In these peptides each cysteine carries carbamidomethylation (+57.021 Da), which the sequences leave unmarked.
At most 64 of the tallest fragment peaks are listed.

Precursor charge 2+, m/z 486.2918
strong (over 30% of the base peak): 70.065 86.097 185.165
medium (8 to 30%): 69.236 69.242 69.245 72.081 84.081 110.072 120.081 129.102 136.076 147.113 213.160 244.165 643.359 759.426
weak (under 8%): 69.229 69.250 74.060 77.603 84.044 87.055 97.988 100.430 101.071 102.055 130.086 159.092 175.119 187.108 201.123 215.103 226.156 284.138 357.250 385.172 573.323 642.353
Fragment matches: imm. P = 70.065, imm. V = 72.081, imm. E-H2O = 84.044, imm. K-NH3 = 84.081, imm. L/I = 86.097, imm. E = 102.055, y1-H2O = 129.102, y1-NH3 = 130.086, y1 = 147.113, a2 = 185.165, internal VS = 187.108, b2 = 213.160, y2-H2O = 226.156, y2 = 244.165, y3 = 357.250, y5 = 573.323, y7 = 759.426
Putative peptide: LVSVSELPK
Posterior probability: 99%
Elemental formula: C44H78N10O14
Monoisotopic mass: 970.5699 Da
Error: -0.9 ppm
Cleavages seen: 5 of 8
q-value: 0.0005
Protein: U5 small nuclear ribonucleoprotein 200 kDa helicase (snrp-200, Q9U2G0)
Species: Caenorhabditis elegans
Measured neutral mass: 970.569 Da
Residues whose order the peaks leave open: L1-V2, S3-V4, S5-E6

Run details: Sample origin: Caenorhabditis elegans. Sample conditions: material: whole animals, neuronal proteins labelled by TurboID; genotype: pan-neuronal pkc-1(A160E) gain of function; pan-neuronal TurboID; time: young adult; extract: streptavidin-enriched proteins, total peptides. The digesting enzyme was trypsin. Data were collected with HCD fragmentation on Q Exactive HF.